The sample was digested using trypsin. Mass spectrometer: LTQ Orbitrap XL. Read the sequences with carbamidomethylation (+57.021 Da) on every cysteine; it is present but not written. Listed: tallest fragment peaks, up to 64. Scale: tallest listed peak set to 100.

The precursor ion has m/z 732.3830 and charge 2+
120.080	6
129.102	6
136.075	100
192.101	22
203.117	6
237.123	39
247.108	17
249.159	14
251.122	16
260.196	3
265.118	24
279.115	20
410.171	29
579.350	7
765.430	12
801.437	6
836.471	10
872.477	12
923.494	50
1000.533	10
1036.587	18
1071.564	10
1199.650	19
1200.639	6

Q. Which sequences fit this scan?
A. YTYLSAWGYVLK
Reliability: 99%

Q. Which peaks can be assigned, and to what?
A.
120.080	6 ?
129.102	6 y1-H2O
136.075	100 immonium Y
192.101	22 ?
203.117	6 ?
237.123	39 a2
247.108	17 b2-H2O
249.159	14 ?
251.122	16 ?
260.196	3 y2
265.118	24 b2
279.115	20 ?
410.171	29 b3-H2O
579.350	7 y5
765.430	12 y6
801.437	6 ?
836.471	10 y7
872.477	12 ?
923.494	50 y8
1000.533	10 ?
1036.587	18 y9
1071.564	10 ?
1199.650	19 y10
1200.639	6 ?

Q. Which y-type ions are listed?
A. y2, y5, y6, y7, y8, y9 and y10.

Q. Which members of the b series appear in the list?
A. b2.